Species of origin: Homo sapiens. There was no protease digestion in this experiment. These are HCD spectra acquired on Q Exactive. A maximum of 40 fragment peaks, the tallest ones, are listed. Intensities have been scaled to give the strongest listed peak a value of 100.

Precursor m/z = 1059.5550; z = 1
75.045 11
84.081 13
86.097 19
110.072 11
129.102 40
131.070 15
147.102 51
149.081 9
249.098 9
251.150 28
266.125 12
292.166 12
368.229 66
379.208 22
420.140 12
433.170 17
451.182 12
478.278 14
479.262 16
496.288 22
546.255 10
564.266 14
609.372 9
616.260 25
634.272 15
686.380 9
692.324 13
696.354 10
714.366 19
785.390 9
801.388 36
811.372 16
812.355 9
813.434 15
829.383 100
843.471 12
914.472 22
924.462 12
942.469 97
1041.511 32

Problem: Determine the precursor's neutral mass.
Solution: Neutral mass: 1058.548 Da; formula: (m/z − 1.00728) × 1.

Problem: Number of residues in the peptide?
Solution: 9 amino acid residues.

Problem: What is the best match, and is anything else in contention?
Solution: SESFIQHIV
Certainty: very likely

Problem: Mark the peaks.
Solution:
immonium L/I 86.097
immonium H 110.072
HI internal 251.150
QH internal 266.125
y3 368.229
IQH internal 379.208
b4-H2O 433.170
b4 451.182
y4-H2O 478.278
y4-NH3 479.262
y4 496.288
b5-H2O 546.255
b5 564.266
y5 609.372
b6 692.324
a7 801.388
b7-H2O 811.372
b7-NH3 812.355
b7 829.383
y7 843.471
a8 914.472
b8-H2O 924.462
b8 942.469

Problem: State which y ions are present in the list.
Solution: y3, y4, y5 and y7.

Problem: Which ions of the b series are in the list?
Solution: b4, b5, b6, b7 and b8.